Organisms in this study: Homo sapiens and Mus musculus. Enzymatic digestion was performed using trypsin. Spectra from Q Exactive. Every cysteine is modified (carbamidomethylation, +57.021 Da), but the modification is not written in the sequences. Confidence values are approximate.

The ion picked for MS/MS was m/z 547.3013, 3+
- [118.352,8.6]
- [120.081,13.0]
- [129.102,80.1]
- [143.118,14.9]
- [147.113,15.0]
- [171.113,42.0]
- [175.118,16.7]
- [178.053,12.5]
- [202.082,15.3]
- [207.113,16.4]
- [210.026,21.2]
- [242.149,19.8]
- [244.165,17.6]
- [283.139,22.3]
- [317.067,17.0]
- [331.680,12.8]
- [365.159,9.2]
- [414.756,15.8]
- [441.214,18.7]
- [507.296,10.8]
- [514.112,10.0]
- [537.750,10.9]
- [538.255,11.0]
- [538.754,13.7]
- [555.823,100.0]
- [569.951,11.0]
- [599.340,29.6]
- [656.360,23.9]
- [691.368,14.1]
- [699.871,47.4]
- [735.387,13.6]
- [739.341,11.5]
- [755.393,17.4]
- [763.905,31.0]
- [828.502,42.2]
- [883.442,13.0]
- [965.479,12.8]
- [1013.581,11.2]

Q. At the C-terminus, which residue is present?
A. K = lysine.

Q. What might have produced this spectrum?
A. {"LGASNSPGQPNSVKRK": "very high, 99%"}

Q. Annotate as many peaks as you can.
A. 129.102 is y1-H2O, 143.118 is a2, 147.113 is y1, 171.113 is b2, 202.082 is internal-SN, 242.149 is b3, 283.139 is internal-PGQ, 414.756 is y7²⁺, 507.296 is y9²⁺, 555.823 is y10²⁺, 599.340 is y11²⁺, 656.360 is y12²⁺, 691.368 is y13-NH3²⁺, 699.871 is y13²⁺, 735.387 is y14²⁺, 755.393 is y15-NH3²⁺, 763.905 is y15²⁺, 828.502 is y7, 1013.581 is y9

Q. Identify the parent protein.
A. RNA-binding protein 25 (RBM25, P49756, Homo sapiens), residues 672 to 687 (other genes whose proteins hold it: 1).

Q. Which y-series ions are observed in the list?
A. y1, y7, y9, y10, y11, y12, y13, y14 and y15.